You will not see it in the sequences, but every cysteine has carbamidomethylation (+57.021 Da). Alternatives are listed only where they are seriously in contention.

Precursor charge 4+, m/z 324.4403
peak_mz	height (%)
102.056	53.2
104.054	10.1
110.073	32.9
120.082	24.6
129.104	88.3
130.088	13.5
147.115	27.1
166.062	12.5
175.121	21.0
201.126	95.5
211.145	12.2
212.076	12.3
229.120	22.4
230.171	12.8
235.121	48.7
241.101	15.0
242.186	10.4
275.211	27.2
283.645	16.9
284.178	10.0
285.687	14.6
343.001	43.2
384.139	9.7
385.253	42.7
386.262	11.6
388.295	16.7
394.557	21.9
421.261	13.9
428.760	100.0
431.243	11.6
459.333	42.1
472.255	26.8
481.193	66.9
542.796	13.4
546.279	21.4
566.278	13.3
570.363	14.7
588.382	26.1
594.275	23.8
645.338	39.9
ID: IPHMDIEALKK, 0.99
PTMs: none; Calculated mass: 1293.7115 Da; Cleavages seen: 8 of 10; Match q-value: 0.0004; Taxon: Homo sapiens; Precursor neutral mass: 1293.732 Da; Termini: one end was not made by the enzyme; Residues the ladder does not order: H3-D5
Peak identities: immonium E (102.056); immonium M (104.054); immonium H (110.073); y1-H2O (129.104); y1-NH3 (130.088); y1 (147.115); b2 (211.145); y4²⁺ (230.171); y2 (275.211); y5-H2O²⁺ (285.687); internal HMD (384.139); y3 (388.295); y10³⁺ (394.557); y4 (459.333); internal PHMD (481.193); y9²⁺ (542.796); a5 (566.278); y5-H2O (570.363); y5 (588.382); b5 (594.275)

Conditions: The sample derives from Homo sapiens. Sample conditions: strain: HK-2; material: cells; treatment: sodium oxalate. The proteins underwent trypsin digestion. These are HCD spectra acquired on Q Exactive.